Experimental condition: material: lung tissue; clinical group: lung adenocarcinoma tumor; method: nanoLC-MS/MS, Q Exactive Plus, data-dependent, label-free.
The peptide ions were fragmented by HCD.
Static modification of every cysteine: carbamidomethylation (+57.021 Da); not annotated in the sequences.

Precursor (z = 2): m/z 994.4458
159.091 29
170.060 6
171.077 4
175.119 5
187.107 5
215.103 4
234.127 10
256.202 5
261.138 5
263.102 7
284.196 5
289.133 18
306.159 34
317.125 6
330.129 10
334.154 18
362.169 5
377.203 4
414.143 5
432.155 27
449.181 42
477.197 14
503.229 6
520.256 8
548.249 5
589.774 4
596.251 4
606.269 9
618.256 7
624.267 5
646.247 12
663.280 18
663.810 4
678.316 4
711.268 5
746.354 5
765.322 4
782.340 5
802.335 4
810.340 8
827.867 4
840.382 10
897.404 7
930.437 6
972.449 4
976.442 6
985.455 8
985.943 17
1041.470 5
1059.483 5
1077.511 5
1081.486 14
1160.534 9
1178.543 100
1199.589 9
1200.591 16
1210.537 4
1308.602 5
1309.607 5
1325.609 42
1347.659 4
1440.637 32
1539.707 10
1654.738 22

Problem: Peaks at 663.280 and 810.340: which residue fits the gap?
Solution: Gap 147.060: phenylalanine (F), residue mass 147.068.

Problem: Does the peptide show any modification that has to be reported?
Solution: No.

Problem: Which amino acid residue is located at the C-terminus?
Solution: Threonine (T)

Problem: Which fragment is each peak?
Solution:
1178.543	y12+
449.181	b3+
1325.609	y13+
306.159	a2+
1440.637	y14+
159.091	immonium W
1654.738	y16+
334.154	b2+
663.280	b5+
1081.486	y11+
477.197	FDVD internal
840.382	y8+
1539.707	y15+
330.129	DVD internal
1160.534	y12-H2O+
606.269	y6+
520.256	a4+
810.340	b6+
897.404	y9+
263.102	FD internal
976.442	y10-H2O+
548.249	b4+
362.169	FDV internal
187.107	DV-CO internal
589.774	y12++
215.103	DV internal
827.867	y16++
377.203	y3+

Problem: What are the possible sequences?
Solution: WFDVDFPSPGPHGGDKET
Assignment confidence: 99%

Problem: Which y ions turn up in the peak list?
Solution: y3, y6, y8, y9, y11, y12, y13, y14, y15 and y16.

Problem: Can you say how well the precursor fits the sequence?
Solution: The mass error is +1.1 ppm, as the calculated m/z is 994.4447.